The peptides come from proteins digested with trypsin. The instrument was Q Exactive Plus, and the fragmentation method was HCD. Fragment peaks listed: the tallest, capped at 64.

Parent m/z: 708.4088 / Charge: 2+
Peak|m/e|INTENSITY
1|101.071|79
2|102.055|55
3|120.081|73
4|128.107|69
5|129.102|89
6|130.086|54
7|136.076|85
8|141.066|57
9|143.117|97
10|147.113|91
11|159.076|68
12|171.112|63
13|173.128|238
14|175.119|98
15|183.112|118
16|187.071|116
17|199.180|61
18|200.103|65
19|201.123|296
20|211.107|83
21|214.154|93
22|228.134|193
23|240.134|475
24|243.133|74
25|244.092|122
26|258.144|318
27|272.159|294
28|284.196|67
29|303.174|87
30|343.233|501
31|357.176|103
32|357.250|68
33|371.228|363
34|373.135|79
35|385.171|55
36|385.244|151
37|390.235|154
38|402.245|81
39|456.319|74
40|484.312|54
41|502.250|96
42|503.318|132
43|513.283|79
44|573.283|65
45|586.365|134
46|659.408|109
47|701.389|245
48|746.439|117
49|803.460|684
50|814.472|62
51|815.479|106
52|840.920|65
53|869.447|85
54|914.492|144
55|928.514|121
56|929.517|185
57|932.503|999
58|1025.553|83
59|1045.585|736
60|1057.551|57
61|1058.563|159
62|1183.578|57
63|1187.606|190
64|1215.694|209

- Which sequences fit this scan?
  1. VTGLIEGSGVISGVK, 99%

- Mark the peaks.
  102.055  imm(E)
129.102  y(1)-H2O
130.086  y(1)-NH3
141.066  internal TG-H2O
143.117  internal GL-CO
147.113  y(1)
159.076  internal TG
171.112  internal GL
173.128  a(2)
183.112  b(2)-H2O
187.071  internal EG
201.123  b(2)
240.134  b(3)-H2O
243.133  internal IE
258.144  b(3)
272.159  internal TGL
284.196  internal GLI
343.233  a(4)
371.228  b(4)
385.244  internal TGLI
390.235  y(4)
456.319  a(5)
484.312  b(5)
503.318  y(5)
659.408  y(7)
746.439  y(8)
803.460  y(9)
914.492  y(10)-H2O
932.503  y(10)
1045.585  y(11)
1215.694  y(13)
Probable second peptide in the scan: INEENLDALVQR [z=2] - y(1) 175.119, b(2) 228.134, b(3) 357.176, y(3) 402.245, y(5) 586.365, y(6) 701.389, y(7) 814.472, y(8) 928.514